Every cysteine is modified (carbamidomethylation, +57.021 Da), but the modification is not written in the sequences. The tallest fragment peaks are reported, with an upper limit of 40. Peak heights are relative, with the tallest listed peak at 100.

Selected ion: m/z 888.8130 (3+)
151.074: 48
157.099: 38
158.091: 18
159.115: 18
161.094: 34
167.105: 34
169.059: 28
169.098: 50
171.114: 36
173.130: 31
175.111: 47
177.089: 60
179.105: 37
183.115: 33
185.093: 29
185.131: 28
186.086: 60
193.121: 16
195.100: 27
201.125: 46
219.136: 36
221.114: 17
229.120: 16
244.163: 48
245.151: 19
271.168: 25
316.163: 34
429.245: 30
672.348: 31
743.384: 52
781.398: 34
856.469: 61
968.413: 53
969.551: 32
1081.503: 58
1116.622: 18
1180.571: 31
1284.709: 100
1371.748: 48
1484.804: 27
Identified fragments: y2 +PK (244.16), y6 (672.35), y7 +A (743.38), y8 +L (856.47), y9 +I (969.55), y10 +F (1116.62), y12 +PA (1284.71), y13 +S (1371.75), y14 +L (1484.80), b2 +NA (186.09), b9 (968.41), b10 +I (1081.50), b11 +V (1180.57), b2-NH3 (169.06), a2 (158.09), PAF internal (316.16), PAFI internal (429.25)
Proposed peptides:
1. NADPAELEQIVLSPAFILAAES[Formyl]LPK	85%
Monoisotopic mass: 2663.4058 Da; Error: +4.3 ppm; Explained intensity: 49%; Cleavages seen: 12 of 24; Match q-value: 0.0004; Protein: Collagen alpha-3(VI) chain (COL6A3, P12111); Residues: 977-1001; Protein's organism: Homo sapiens

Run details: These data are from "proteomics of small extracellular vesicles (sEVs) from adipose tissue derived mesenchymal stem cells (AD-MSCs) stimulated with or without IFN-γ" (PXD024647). Organism of origin: Homo sapiens. Sample conditions: strain: adipose tissue-derived mesenchymal stem cells (passage 4); material: small extracellular vesicles from culture supernatant; treatment: interferon gamma pre-conditioning; medium: serum-free advanced DMEM with GlutaMAX; time: 48 h conditioning; extract: ultracentrifugation-enriched small extracellular vesicles, tryptic digest. Protein digestion was performed with trypsin. MS instrument: Q Exactive HF.